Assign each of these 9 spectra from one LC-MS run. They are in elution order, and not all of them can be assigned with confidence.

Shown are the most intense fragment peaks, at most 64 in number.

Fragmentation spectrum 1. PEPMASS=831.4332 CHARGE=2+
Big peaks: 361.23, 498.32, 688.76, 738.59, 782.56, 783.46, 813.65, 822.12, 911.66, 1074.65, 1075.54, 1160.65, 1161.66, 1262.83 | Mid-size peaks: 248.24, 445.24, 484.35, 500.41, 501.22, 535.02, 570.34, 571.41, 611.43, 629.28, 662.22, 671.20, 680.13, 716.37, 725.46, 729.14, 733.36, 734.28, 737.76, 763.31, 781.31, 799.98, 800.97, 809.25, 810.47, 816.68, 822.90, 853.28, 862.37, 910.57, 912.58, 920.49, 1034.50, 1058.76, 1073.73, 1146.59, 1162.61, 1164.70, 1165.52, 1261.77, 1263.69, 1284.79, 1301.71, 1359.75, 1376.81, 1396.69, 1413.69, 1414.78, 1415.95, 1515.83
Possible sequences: {"SVVNTSYQ(+0.98)GNIHLTK": "85%", "SVVNTSYQGN(+0.98)IHLTK": "10%"}
Monoisotopic mass: 1660.8420 Da | Mass error: +5.9 ppm | Intensity explained: 62% | Bonds covered: 13 of 14 | Measured neutral mass: 1660.852 Da | Order taken from the database: S1-V2
Explained peaks, assuming the first: y2 +TK (248.24) | y3 +L (361.23) | y4 +H (498.32) | y5 +I (611.43) | y6 +N (725.46) | y7 +G (782.56) | y8 +Q(+0.98) (911.66) | y9 +Y (1074.65) | y10 +S (1161.66) | y11 +T (1262.83) | y12 +N (1376.81) | y12²⁺ (688.76) | y13²⁺ +V (738.59) | b5 (501.22) | b11 (1164.70) | b12 +H (1301.71) | b13 +L (1414.78) | b14 +T (1515.83) | y12-NH3 (1359.75) | b5-NH3 (484.35) | b6-H2O (570.34) | b6-NH3 (571.41) | b7-H2O (733.36) | b9-NH3 (920.49) | b10-NH3 (1034.50) | b11-H2O (1146.59) | b13-H2O (1396.69) | precursor-H2O²⁺ (822.12) | y7 iso1 (783.46) | y8 iso1 (912.58) | y10 iso1 (1162.61) | b11 iso1 (1165.52) | y11 iso1 (1263.69) | b13 iso1 (1415.95)

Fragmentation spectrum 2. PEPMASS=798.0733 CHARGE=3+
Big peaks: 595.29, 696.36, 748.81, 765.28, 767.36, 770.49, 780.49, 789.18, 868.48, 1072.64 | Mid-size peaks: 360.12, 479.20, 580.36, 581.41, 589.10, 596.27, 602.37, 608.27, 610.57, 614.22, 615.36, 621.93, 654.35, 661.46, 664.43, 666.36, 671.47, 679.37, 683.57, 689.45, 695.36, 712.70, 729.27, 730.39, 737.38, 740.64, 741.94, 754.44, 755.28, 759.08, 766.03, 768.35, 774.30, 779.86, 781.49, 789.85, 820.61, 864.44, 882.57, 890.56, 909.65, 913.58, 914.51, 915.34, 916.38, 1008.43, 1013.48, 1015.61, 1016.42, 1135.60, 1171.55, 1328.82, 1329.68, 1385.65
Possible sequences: {"TGGTIHVVVNN(+0.98)QVGFTATPHEGR": "35%", "TGGTIHVVVNNQ(+0.98)VGFTATPHEGR": "30%", "TGGTIHVVVN(+0.98)NQVGFTATPHEGR": "30%"}
Measured neutral mass: 2391.198 Da
Explained peaks, assuming the first: y5 (595.29) | y6 +T (696.36) | y7 +A (767.36) | y8 +T (868.48) | y9 +F (1015.61) | y10 +G (1072.64) | y11 +V (1171.55) | y17²⁺ (913.58) | b7 (666.36) | b9 +VV (864.44) | b14²⁺ (689.45) | y6-NH3 (679.37) | b12-H2O²⁺ (602.37) | b18-H2O²⁺ (890.56) | b8 or y14²⁺ (765.28) | y5 iso1 (596.27) | y7 iso1 (768.35)

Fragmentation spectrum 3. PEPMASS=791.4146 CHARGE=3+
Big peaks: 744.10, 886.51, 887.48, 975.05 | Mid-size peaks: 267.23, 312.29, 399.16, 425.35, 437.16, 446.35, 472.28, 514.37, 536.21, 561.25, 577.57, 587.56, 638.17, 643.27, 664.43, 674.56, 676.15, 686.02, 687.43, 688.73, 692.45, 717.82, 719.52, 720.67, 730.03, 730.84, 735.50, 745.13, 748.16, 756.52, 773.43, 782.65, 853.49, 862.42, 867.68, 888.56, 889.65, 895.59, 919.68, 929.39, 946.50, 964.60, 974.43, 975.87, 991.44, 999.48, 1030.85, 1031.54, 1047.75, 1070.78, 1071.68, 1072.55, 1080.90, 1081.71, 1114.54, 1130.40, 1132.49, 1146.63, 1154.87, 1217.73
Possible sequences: {"IVVIGTGN(+0.98)GHSHEAIPDLDVTAR": "85%", "other": "15%"}
Monoisotopic mass: 2371.2132 Da | Mass error: +3.7 ppm | Intensity explained: 42% | Bonds covered: 12 of 22 | Measured neutral mass: 2371.222 Da | Order taken from the database: G5-T6, G7-H12, P16-D17, V20-R23
Explained peaks: y4 (446.35) | y5 +D (561.25) | y6 +L (674.56) | y8 +PD (886.51) | y9 +I (999.48) | y10 +A (1070.78) | y17²⁺ (895.59) | y19²⁺ +GT (974.43) | y21²⁺ +VI (1080.90) | y22²⁺ +V (1130.40) | b3 +IVV (312.29) | b4 +I (425.35) | b12²⁺ (587.56) | b14²⁺ +EA (687.43) | b15²⁺ +I (744.10) | y8 iso1 (887.48)

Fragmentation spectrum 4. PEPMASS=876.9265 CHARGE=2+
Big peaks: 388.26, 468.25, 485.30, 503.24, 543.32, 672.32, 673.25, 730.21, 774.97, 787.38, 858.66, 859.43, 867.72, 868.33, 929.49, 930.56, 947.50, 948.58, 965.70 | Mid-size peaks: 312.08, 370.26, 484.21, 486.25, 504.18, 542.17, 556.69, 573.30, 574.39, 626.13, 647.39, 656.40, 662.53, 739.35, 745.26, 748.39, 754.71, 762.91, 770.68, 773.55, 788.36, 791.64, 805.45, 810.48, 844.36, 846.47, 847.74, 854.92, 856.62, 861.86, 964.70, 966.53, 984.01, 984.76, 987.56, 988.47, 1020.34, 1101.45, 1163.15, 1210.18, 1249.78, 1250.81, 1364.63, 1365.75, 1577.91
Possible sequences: {"MLQEAVDSLFDN(+0.98)GRR at M+1": "90%"}
Monoisotopic mass: 1750.8308 Da | Intensity explained: 33% | Bonds covered: 6 of 14 | Measured neutral mass: 1751.838 Da (M+1 peak) | Order taken from the database: M1-A5, S8-L9, F10-D11, G13-R15
Explained peaks: y3 +GRR (388.26) | y4 +N(+0.98) (503.24) | b5 (573.30) | b6 +V (672.32) | b7 +D (787.38) | b9 +SL (987.56) | b12 +FDN(+0.98) (1364.63) | y3-H2O (370.26) | y4-H2O (485.30) | y6-NH3 (748.39) | b4-H2O (484.21) | precursor-H2O²⁺ (867.72) | precursor-NH3²⁺ (868.33) | y4 iso1 (504.18)

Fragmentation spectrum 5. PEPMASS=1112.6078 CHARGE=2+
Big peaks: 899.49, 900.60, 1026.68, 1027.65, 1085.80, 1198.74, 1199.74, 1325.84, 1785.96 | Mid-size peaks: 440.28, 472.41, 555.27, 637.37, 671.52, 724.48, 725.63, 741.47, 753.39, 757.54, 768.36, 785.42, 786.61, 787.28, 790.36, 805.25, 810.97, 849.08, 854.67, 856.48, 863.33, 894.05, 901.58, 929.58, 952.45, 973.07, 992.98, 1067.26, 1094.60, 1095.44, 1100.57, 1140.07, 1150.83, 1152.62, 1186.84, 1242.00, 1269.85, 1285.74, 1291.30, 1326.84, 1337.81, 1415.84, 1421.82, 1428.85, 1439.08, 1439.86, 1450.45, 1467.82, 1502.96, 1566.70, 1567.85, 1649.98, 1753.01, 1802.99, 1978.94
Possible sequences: {"SAALAN(+0.98)KELGELPGDVADLIVK": "80%", "other": "20%"}
Measured neutral mass: 2223.201 Da
Explained peaks: y4 (472.41) | y7 +VAD (757.54) | y9 +GD (929.58) | y10 +P (1026.68) | y13 +GEL (1325.84) | y14 +L (1439.08) | b9 (899.49) | b11 +GE (1085.80) | b12 +L (1198.74) | b15 +PGD (1467.82) | b16 +V (1566.70) | b18 +AD (1753.01) | b20 +LI (1978.94) | y8-H2O (854.67) | y14-NH3 (1421.82) | b8-H2O (768.36) | y10 iso1 (1027.65) | y13 iso1 (1326.84)

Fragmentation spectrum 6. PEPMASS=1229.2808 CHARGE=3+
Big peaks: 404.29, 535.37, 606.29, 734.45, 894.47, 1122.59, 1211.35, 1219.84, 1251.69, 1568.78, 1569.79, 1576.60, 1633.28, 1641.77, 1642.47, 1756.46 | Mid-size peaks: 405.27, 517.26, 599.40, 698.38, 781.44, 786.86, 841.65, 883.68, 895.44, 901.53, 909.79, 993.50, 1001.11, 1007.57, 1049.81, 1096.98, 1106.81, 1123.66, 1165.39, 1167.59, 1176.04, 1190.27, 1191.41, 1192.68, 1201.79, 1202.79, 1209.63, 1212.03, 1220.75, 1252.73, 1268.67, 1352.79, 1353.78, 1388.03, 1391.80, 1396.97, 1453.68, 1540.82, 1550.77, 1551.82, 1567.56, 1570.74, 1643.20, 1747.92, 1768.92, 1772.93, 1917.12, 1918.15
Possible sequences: {"VTVVAAHTQAQLPSSVEVVTVDTTEDLC(+57.02)QAMTQR at M+1": "35%", "VTVVAAHTQ(+0.98)AQLPSSVEVVTVDTTEDLC(+57.02)QAMTQR": "25%", "VTVVAAHTQAQ(+0.98)LPSSVEVVTVDTTEDLC(+57.02)QAMTQR": "25%"}
Measured neutral mass: 3684.821 Da (M+1 peak)
Explained peaks, assuming the first: y3 +TQR (404.29) | y4 +M (535.37) | y5 +A (606.29) | y6 +Q (734.45) | y7 +C(+57.02) (894.47) | y8 +L (1007.57) | y9 +D (1122.59) | y10 +E (1251.69) | y11 +T (1352.79) | y12 +T (1453.68) | y13 +D (1568.78) | y15 +TV (1768.92) | b11 (1106.81) | b12 +L (1219.84) | b18²⁺ (909.79) | b19 +V (1917.12) | b23²⁺ (1167.59) | b31²⁺ (1641.77) | y4-H2O (517.26) | y13-H2O (1550.77) | b12-H2O (1201.79) | b12-NH3 (1202.79) | y3 iso1 (405.27) | y7 iso1 (895.44) | y9 iso1 (1123.66) | b12 iso1 (1220.75) | y10 iso1 (1252.73) | y13-H2O iso1 (1551.82) | y13 iso1 (1569.79) | b19 iso1 (1918.15)

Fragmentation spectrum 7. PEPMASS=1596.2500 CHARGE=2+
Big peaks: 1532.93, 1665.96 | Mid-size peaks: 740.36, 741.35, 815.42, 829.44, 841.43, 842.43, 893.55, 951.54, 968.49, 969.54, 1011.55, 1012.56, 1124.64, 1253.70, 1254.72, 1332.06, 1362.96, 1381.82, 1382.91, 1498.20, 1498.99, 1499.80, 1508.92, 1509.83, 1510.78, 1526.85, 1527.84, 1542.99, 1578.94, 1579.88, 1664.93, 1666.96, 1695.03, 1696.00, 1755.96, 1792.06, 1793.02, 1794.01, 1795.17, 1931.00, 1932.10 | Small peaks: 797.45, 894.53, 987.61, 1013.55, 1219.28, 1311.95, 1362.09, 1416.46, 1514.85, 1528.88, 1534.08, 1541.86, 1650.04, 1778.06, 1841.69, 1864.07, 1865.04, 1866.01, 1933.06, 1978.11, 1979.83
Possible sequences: {"VDTVDNAVATPDEAQPWQELGLTGDEYTR at M+1": "55%", "VDTVDN(+0.98)AVATPDEAQPWQELGLTGDEYTR": "30%", "other": "15%"}
Measured neutral mass: 3190.485 Da (M+1 peak)
Explained peaks, assuming the first: y6 (740.36) | y7 +T (841.43) | y9 +GL (1011.55) | y10 +L (1124.64) | y11 +E (1253.70) | y12 +Q (1381.82) | y14 +PW (1664.93) | y15 +Q (1793.02) | y16 +A (1864.07) | b15 (1526.85) | b8-NH3 (797.45) | b10-H2O (968.49) | b15-NH3 (1509.83) | y7 iso1 (842.43) | y9 iso1 (1012.56) | y11 iso1 (1254.72) | b15-NH3 iso1 (1510.78) | y15 iso1 (1794.01) | y16 iso1 (1865.04)

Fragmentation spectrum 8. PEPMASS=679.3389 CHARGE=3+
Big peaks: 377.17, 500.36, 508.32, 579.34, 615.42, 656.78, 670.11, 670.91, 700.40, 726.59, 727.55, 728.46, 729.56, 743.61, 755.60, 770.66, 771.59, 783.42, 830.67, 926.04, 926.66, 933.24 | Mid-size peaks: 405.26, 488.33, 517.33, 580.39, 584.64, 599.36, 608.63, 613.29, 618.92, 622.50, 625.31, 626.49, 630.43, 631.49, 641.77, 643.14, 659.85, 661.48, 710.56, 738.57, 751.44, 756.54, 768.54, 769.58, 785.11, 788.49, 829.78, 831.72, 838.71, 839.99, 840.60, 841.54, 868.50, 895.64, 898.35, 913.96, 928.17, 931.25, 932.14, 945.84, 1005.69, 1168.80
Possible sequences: {"ALEADPSAIGVLM(+15.99)ATAMMAR at M+1": "90%"}
Monoisotopic mass: 2033.9948 Da | Intensity explained: 24% | Bonds covered: 10 of 19 | Measured neutral mass: 2034.995 Da (M+1 peak) | Order taken from the database: A1-L2, E3-D5, P6-I9, G10-L12, A14-T15
Explained peaks: y3 +MAR (377.17) | y4 +M (508.32) | y5 +A (579.34) | y7 +AT (751.44) | y8 +M(+15.99) (898.35) | y11²⁺ +GVL (584.64) | y15²⁺ (768.54) | y18²⁺ +EAD (926.04) | b5 (500.36) | b9 (868.50) | b13²⁺ (643.14) | b18²⁺ (895.64) | b19²⁺ +A (931.25) | b8 or b16-H2O²⁺ (755.60) | y5 iso1 (580.39)

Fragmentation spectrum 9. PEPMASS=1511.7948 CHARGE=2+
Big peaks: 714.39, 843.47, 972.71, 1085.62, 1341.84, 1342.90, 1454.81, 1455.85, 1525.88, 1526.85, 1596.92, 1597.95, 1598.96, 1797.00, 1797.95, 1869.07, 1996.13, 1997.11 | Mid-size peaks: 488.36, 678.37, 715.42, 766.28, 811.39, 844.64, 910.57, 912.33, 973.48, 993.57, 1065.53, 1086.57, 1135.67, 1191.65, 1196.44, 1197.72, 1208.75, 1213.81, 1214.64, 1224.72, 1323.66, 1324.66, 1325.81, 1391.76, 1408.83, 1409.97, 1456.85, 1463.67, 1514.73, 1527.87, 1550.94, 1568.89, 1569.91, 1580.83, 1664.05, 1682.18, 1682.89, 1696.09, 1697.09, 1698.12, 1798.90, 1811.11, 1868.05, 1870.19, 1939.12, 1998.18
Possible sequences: {"SLGSAN(+0.98)AINVVQATVAALQQLEEPEEIAR": "50%", "SLGSANAIN(+0.98)VVQATVAALQQLEEPEEIAR": "20%", "SLGSANAINVVQ(+0.98)ATVAALQQLEEPEEIAR": "20%"}
Measured neutral mass: 3021.575 Da
Explained peaks, assuming the first: y4 (488.36) | y6 +PE (714.39) | y7 +E (843.47) | y8 +E (972.71) | y9 +L (1085.62) | y10 +Q (1213.81) | y11 +Q (1341.84) | y12 +L (1454.81) | y13 +A (1525.88) | y14 +A (1596.92) | y15 +V (1696.09) | y16 +T (1797.00) | y17 +A (1868.05) | y18 +Q (1996.13) | b8 (715.42) | b17 (1568.89) | y11-H2O (1323.66) | y11-NH3 (1324.66) | b9-H2O (811.39) | b10-H2O (910.57) | b13-H2O (1208.75) | b15-H2O (1408.83) | b17-H2O (1550.94) | b18-H2O (1664.05) | y7 iso1 (844.64) | y9 iso1 (1086.57) | y11-NH3 iso1 (1325.81) | y11 iso1 (1342.90) | y13 iso1 (1526.85) | b17 iso1 (1569.91) | y14 iso1 (1597.95) | y15 iso1 (1697.09) | y17 iso1 (1869.07)

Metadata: Sample source (organism): Cutibacterium granulosum DSM 20700. Enzymatic digestion was performed using trypsin. Mass spectrometer: Orbitrap Fusion Lumos. Fragmentation method: CID. Low-resolution MS/MS; allow 0.5 m/z on fragment masses.